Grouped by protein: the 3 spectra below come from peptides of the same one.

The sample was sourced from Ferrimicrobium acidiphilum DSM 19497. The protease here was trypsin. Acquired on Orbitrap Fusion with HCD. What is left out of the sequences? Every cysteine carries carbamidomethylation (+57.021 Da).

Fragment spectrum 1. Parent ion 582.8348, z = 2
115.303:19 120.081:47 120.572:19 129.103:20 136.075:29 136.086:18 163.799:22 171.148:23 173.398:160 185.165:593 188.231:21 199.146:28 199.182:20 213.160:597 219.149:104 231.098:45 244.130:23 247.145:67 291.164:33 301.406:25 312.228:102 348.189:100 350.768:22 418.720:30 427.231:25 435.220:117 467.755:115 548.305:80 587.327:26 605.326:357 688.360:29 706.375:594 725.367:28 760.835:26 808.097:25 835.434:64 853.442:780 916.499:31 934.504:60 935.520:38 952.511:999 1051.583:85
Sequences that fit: {"LVVFTGLSGSGK": 0.99}
Ion assignments: 291.164 -> y3 +SGK; 348.189 -> y4 +G; 435.220 -> y5 +S; 548.305 -> y6 +L; 605.326 -> y7 +G; 706.375 -> y8 +T; 853.442 -> y9 +F; 952.511 -> y10 +V; 1051.583 -> y11 +V; 213.160 -> b2 +LV; 312.228 -> b3 +V; 129.103 -> y1-H2O; 688.360 -> y8-H2O; 835.434 -> y9-H2O; 934.504 -> y10-H2O; 467.755 -> y10-H2O++; 185.165 -> a2; 171.148 -> int VV-CO; 199.146 -> int VV; 219.149 -> int VF-CO; 247.145 -> int VF; 120.081 -> imm F

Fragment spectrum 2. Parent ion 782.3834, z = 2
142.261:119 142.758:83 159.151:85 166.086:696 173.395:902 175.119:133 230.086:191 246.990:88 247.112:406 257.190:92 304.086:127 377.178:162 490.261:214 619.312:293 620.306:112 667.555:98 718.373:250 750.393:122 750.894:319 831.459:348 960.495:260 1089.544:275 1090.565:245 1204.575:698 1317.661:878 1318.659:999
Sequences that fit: {"VM[Oxidation]IDEELVELSDR": 0.99}
Ion assignments: 175.119 -> y1 +R; 377.178 -> y3 +SD; 490.261 -> y4 +L; 619.312 -> y5 +E; 718.373 -> y6 +V; 831.459 -> y7 +L; 960.495 -> y8 +E; 1089.544 -> y9 +E; 1204.575 -> y10 +D; 1317.661 -> y11 +I; 247.112 -> b2 +VM[Oxidation]; 1318.659 -> y11 isotope

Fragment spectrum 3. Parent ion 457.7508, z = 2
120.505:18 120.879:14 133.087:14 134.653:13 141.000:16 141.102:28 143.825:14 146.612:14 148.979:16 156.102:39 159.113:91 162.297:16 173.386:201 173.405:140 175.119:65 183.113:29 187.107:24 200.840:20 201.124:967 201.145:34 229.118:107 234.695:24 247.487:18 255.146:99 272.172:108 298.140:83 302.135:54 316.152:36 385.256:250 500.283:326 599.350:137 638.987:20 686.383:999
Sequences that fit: {"DISVDIPR": 0.99}
Ion assignments: 175.119 -> y1 +R; 272.172 -> y2 +P; 385.256 -> y3 +I; 500.283 -> y4 +D; 599.350 -> y5 +V; 686.383 -> y6 +S; 229.118 -> b2 +DI; 316.152 -> b3 +S; 255.146 -> y2-NH3; 298.140 -> b3-H2O; 201.124 -> a2; 159.113 -> int SV-CO; 187.107 -> int SV; 302.135 -> int SVD

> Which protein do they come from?
UvrABC system protein A (uvrA, A0A0D8FX64).

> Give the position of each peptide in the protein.
DISVDIPR (17-24), LVVFTGLSGSGK (27-38), VMIDEELVELSDR (178-190).

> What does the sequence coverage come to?
33 of 946 residues; coverage 3%.